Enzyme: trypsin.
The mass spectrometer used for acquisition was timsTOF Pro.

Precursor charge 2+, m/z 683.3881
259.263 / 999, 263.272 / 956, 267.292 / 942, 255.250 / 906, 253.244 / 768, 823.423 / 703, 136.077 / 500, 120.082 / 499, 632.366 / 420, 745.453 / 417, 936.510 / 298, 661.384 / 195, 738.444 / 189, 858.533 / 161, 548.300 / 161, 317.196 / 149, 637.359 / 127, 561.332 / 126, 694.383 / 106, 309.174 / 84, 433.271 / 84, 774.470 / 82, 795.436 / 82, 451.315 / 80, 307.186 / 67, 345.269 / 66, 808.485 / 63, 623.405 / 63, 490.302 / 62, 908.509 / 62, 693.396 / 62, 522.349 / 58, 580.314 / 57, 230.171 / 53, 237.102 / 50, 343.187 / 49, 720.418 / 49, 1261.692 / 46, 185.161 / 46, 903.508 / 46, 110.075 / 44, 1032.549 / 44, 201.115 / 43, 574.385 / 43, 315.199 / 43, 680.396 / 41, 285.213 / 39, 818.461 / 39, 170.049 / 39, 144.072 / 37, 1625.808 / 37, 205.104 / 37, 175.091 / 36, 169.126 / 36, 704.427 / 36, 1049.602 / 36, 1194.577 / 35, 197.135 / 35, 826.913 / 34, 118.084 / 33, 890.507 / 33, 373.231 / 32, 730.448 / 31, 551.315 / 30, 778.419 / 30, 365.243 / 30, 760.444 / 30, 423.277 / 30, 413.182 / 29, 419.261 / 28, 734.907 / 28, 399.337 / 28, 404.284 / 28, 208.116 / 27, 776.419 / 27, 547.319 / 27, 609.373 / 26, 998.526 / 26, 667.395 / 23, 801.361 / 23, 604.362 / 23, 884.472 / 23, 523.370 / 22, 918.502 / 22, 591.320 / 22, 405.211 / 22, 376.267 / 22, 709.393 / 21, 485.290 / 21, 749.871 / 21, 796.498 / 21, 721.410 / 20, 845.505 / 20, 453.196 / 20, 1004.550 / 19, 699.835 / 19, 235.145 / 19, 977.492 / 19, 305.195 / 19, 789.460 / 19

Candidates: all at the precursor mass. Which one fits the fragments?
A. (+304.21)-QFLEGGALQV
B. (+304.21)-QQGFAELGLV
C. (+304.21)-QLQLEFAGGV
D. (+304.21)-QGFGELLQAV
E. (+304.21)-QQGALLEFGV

The answer is D.

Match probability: 99%
Fragment ions: y1 (118.084) | immonium F (120.082) | b1 (433.271) | a3 (609.373) | b3 (637.359) | b4 (694.383) | b5 (823.423) | a6 (908.509) | b6-18 (918.502) | b6 (936.510) | b7-17 (1032.549) | b7 (1049.602)